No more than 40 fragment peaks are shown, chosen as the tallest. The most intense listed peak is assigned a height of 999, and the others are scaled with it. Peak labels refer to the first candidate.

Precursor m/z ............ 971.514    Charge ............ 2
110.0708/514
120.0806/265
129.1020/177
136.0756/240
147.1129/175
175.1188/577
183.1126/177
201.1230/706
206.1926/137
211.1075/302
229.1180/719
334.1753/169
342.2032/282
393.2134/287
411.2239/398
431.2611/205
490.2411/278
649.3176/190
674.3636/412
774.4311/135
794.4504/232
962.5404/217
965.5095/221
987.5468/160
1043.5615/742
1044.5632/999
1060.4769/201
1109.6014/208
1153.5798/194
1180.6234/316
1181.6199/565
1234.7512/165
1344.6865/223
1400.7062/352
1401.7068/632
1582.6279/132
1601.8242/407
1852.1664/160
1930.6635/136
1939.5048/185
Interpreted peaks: 175.12 y1 +R; 490.24 y3 +WE; 674.36 y5 +AL; 1043.56 y9; 1180.62 y10 +H; 1400.71 y12 +GY; 229.12 b2 +EV; 342.20 b3 +L; 211.11 b2-H2O; 411.22 b4-H2O; 201.12 a2; 334.18 int LGY; 110.07 H immonium; 136.08 Y immonium
Candidate peptides:
1) EVLSLGYHGNVVALWER (99%)
Modifications: none
Backbone bonds with an ion: 8 of 16
Organism: Homo sapiens
Measured neutral mass: 1941.013 Da
Residues whose order the peaks leave open: E1-V2, S4-L5, G6-Y7, G9-V12, A13-L14, W15-E16

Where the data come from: Biological source: Homo sapiens. Conditions of this sample: clinical group: histologically normal; time: adult; material: liver; extract: basic reversed-phase peptide fractionation; method: basic reversed-phase fractionation, LTQ Orbitrap Elite; fraction: 13. The protease used was trypsin. Precursors were fragmented using HCD.